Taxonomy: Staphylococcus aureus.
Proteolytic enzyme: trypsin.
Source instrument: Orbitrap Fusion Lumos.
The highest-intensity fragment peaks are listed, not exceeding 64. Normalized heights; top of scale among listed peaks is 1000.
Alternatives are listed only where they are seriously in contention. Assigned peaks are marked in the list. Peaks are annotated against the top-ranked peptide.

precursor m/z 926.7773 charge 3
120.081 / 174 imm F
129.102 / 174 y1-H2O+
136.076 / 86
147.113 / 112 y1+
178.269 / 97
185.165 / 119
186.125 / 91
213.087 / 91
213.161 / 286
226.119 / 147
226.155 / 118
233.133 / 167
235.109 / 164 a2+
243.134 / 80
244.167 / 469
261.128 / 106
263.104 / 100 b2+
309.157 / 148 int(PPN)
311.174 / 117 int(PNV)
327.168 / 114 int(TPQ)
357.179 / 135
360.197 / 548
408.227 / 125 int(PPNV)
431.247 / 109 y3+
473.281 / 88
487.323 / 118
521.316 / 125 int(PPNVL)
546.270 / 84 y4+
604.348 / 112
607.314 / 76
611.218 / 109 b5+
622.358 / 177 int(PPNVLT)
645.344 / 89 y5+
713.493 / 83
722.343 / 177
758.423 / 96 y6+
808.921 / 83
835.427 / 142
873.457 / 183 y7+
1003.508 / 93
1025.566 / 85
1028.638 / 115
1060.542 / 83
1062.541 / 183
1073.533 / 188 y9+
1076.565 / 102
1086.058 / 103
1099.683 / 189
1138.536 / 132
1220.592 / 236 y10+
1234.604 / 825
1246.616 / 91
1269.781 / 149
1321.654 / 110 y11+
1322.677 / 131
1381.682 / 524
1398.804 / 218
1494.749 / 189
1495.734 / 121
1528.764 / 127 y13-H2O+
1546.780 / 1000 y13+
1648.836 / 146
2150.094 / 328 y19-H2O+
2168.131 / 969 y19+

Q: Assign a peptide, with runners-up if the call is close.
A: DFSNM(ox)PPNVLTPQTFAEDIVN(deam)HFK
Chance of being right: 98%

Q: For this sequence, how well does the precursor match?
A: The m/z should be 926.7742 in theory, so the error is +3.4 ppm.

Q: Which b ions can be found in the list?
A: b2 and b5.

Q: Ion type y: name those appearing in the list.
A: y1, y3, y4, y5, y6, y7, y9, y10, y11, y13 and y19.